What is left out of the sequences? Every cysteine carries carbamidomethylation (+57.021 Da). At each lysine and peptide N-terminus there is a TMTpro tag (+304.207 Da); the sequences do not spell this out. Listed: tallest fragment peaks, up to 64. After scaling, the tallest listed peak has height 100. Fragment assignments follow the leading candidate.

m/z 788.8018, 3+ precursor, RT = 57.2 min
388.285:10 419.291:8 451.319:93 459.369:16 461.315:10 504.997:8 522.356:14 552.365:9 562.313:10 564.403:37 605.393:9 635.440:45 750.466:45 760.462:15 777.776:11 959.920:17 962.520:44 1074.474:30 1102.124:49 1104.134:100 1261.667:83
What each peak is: y1 at 451.319, b1 at 461.315, y2 at 522.356, y7(2+) at 552.365, y3 at 635.440, b4 at 760.462, b6 at 962.520, b9 at 1261.667
First choice: RGLESDVAELRAQLAK - highly likely, 90%
Elemental formula: C90[13C]14H180N26[15N]4O31
Precursor error: +2.3 ppm
Backbone bonds with an ion: 7 of 15
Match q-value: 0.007
Protein match: Lamin-B2 (LMNB2, Q03252)
Protein positions: 171-186
Organism: Homo sapiens
Precursor neutral mass: 2363.384 Da

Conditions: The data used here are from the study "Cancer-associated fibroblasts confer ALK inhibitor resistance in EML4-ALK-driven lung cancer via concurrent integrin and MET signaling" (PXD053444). Sample: Homo sapiens. The sample: run type: fraction series; extract: whole proteome (no phospho-enrichment); tmt channels: vehicle (DMSO) or ALK inhibitor (AL1), monoculture or coculture with fibroblasts, 4 replicates each; fraction: 17. Cleavage enzyme: trypsin. For these measurements the instrument was Q Exactive.